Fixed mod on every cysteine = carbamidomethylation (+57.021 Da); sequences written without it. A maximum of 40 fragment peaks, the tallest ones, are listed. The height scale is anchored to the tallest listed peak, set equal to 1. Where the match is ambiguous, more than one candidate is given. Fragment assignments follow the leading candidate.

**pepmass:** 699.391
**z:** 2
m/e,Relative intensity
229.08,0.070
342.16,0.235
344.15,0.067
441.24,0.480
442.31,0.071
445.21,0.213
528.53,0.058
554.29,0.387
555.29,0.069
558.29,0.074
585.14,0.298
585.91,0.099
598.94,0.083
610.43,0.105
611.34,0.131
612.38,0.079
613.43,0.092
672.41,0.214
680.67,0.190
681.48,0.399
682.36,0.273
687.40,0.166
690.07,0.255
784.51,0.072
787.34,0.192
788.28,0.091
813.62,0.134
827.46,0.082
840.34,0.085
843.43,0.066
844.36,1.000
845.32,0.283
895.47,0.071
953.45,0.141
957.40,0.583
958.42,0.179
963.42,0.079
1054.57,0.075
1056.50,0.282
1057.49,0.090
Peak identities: y7 844.36; y8 957.40; b4 441.24; b5 554.29; y7 iso1 845.32; y9 1056.50; b3 342.16; y3 445.21; y6 787.34; y8 iso1 958.42; b9 953.45; b6 611.34; y6 iso1 788.28; y9 iso1 1057.49; b8 840.34; b10 1054.57; y4 558.29; b4 iso1 442.31; b2 229.08; b5 iso1 555.29; y2 344.15
Assignment: DIIVIGNDITYR(+6.02)
Estimated confidence: very high, 99%
Formula: C56[13C]6H102N16O20 | Calculated monoisotopic mass: 1396.7658 Da | Intensity explained: 63% | Bond coverage: 8 of 11 | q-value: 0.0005 | Observed mass: 1396.767 Da | Order not shown by the fragments: D1-I2, N7-D8, Y11-R12

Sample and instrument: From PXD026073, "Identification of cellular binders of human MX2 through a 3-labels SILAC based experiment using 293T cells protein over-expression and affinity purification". The biological source of the sample is Homo sapiens. Sample details: strain: 293T; material: cell lysate; extract: streptavidin affinity purification. Digestion of the proteins employed trypsin. Instrument | LTQ Orbitrap Velos. The fragment scans are low resolution (about ±0.5 m/z).